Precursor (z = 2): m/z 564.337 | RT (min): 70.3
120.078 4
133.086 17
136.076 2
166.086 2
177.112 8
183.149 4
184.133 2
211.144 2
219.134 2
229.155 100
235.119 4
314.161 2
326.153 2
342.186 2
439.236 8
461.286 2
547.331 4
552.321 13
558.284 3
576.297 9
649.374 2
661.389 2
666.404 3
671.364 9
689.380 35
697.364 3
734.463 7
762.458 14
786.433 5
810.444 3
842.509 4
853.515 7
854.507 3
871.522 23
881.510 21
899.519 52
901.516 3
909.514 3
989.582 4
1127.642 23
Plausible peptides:
  HPPMILPLPL (almost certain)
Modifications: none; Intensity explained: 70%; Bond coverage: 5 of 9; Precursor neutral mass: 1126.659 Da; Order taken from the database: H1-P2, P3-I5, P9-L10
Ions assigned: 229.155 = y2+ | 899.519 = b8+ | 689.380 = b6+ | 871.522 = a8+ | 881.510 = b8-H2O+ | 552.321 = PPMIL internal | 576.297 = b5+ | 671.364 = b6-H2O+ | 439.236 = PPMI internal | 786.433 = b7+ | 235.119 = b2+ | 558.284 = b5-H2O+ | 649.374 = PPMILP internal | 314.161 = b3-H2O+ | 342.186 = PMI internal | 211.144 = y2-H2O+ | 661.389 = a6+ | 326.153 = PPM internal

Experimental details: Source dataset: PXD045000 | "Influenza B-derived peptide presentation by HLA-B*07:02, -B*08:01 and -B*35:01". The sample analysed here came from Homo sapiens. Cryomilled cell lysis, HLA-I immunoaffinity purification with W6/32, acid elution, RP-HPLC fractionation pooled into 9 pools, iRT peptides spiked; DDA LC-MS/MS on Q Exactive Plus. The sample: strain: C1R.B*07:02; material: B-lymphoblastoid cells; genotype: transfected with HLA-B*07:02; treatment: uninfected; extract: HLA class I peptides immunopurified with W6/32 antibody; fraction: pool 5. These peptides were analyzed without prior protease digestion.